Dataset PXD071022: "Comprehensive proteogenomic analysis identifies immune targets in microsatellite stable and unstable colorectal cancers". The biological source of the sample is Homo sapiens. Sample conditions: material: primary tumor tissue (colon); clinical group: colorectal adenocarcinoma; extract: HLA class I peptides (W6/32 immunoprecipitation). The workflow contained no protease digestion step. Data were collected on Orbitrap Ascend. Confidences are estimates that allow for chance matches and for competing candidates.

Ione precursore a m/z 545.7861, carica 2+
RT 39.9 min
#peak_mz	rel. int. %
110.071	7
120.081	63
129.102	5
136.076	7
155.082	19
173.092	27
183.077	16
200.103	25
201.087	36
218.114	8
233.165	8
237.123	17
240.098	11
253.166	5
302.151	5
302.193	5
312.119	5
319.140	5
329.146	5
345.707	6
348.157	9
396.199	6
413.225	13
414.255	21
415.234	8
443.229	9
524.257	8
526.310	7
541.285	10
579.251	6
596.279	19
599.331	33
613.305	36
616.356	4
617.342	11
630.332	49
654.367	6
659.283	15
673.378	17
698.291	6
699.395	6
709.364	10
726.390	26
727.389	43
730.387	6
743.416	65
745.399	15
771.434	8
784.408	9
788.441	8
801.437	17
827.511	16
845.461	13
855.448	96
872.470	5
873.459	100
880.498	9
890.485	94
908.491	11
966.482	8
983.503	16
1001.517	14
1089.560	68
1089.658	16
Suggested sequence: EAFLRQQQA 99%
PTMs: none; Calculated monoisotopic mass: 1089.5567 Da; Intensity explained: 67%; Backbone bonds with an ion: 7 of 8; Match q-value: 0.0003; From protein: Ribosome biogenesis protein BMS1 homolog (BMS1, Q14692); Protein positions: 677-685; Taxon: Homo sapiens; Precursor neutral mass: 1089.558 Da; Order not fixed by the main ion series: E1-A2
Marked peaks: immonium F (120.081), a2 (173.092), b2-H2O (183.077), y2-H2O (200.103), b2 (201.087), y2 (218.114), y3-NH3 (329.146), b3 (348.157), internal RQQ (413.225), b4-H2O (443.229), internal LRQQ (526.310), internal RQQQ (541.285), b5-H2O (599.331), y5-NH3 (613.305), b5 (617.342), y5 (630.332), y6-NH3 (726.390), b6-H2O (727.389), y6 (743.416), b6 (745.399), a7 (845.461), b7-H2O (855.448), b7 (873.459), y7 (890.485), b8-H2O (983.503), b8 (1001.517)